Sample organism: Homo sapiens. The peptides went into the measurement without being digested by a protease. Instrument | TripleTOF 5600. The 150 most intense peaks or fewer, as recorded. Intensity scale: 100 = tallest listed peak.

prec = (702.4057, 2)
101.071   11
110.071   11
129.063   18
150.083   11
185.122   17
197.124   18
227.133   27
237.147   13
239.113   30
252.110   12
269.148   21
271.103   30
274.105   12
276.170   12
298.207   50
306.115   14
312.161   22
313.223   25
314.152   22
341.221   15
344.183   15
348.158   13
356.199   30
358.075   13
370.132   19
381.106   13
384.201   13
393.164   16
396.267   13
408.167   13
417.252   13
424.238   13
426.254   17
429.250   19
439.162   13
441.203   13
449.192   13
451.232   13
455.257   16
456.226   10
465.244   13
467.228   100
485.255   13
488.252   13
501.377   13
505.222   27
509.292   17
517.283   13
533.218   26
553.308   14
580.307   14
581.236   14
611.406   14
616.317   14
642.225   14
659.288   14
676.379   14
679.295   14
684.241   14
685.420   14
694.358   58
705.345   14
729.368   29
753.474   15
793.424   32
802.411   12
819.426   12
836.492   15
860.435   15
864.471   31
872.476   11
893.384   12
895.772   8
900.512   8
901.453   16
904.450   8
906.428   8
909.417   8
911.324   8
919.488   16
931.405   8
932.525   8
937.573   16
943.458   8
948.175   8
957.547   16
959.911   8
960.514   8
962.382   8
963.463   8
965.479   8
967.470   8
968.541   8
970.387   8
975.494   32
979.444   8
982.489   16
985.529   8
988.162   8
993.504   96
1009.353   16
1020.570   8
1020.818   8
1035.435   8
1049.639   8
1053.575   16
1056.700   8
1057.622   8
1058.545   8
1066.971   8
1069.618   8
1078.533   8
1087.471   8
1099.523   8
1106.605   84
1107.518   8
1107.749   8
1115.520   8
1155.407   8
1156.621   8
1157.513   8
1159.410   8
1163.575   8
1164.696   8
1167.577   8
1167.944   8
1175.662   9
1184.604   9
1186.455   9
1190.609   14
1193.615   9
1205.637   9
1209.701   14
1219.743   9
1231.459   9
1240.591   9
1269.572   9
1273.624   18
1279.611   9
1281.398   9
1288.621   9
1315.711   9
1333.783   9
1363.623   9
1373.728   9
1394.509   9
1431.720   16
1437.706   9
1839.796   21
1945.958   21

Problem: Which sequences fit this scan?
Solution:
* AIILEAVNLPVDH: high

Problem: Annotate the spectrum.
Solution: 271.103 y_2, 467.228 y_4, 580.307 y_5, 694.358 y_6, 793.424 y_7, 864.471 y_8, 993.504 y_9, 1106.605 y_10, 185.122 b_2, 298.207 b_3, 937.573 b_9, 975.494 y_9-H2O, 488.252 y_9-H2O++, 1315.711 y_12-NH3, 312.161 int(PVD), 110.071 imm H

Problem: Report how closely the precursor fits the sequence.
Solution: The deviation from the calculated m/z of 702.3983 is +10.6 ppm.

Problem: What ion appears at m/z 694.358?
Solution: The identity of the m/z 694.358 peak is y_6: the last 6 residues (NLPVDH), charge 1+.

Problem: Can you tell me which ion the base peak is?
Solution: For m/z 467.228, the assignment is y_4: the last 4 residues (PVDH), charge 1+.

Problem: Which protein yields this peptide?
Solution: Neutral amino acid transporter B(0) (SLC1A5, Q15758), residues 440 to 452.